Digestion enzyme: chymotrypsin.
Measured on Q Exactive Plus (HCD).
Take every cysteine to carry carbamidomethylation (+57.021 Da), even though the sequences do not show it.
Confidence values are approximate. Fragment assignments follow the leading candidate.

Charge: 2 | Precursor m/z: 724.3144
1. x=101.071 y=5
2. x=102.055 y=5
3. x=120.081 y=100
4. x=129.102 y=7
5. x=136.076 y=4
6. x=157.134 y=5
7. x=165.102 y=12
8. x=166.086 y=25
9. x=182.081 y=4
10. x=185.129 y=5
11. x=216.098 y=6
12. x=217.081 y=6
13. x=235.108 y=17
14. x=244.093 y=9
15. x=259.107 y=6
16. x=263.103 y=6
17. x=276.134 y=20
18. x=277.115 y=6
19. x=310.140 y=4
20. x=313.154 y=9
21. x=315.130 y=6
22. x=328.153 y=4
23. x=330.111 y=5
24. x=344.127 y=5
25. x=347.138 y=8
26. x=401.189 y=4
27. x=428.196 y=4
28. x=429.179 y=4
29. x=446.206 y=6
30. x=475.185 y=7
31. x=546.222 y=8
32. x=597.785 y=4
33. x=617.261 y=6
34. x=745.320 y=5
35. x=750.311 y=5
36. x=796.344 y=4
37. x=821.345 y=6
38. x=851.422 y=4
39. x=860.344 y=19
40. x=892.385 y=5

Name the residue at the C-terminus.
Residue: phenylalanine (F).

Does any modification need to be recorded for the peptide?
Yes, the peptide has oxidation on M6.

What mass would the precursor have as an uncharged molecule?
1446.614 Da, from (m/z − 1.00728) × 2.

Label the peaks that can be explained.
166.09 y1 +F, 313.15 y2 +F, 276.13 b2 +FQ, 750.31 b6, 821.35 b7 +A, 892.39 b8 +A, 259.11 b2-NH3, 216.10 internal QD-CO, 235.11 internal DF-CO, 244.09 internal QD, 263.10 internal DF, 310.14 internal PTE-H2O, 315.13 internal AQD, 328.15 internal PTE, 475.19 internal PTEM[+15.9949], 546.22 internal PTEM[+15.9949]A, 617.26 internal PTEM[+15.9949]AA, 101.07 Q immonium, 102.06 E immonium, 120.08 F immonium

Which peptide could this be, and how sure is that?
FQPTEM[+15.9949]AAQDFF
Assignment confidence: highly likely
Runners-up: none

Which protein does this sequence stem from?
AP-2 complex subunit alpha-1 (AP2A1, O95782), residues 865 to 876.

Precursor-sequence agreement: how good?
We calculate m/z 724.3136, so the error is +1.2 ppm.

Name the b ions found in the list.
b2, b6, b7 and b8.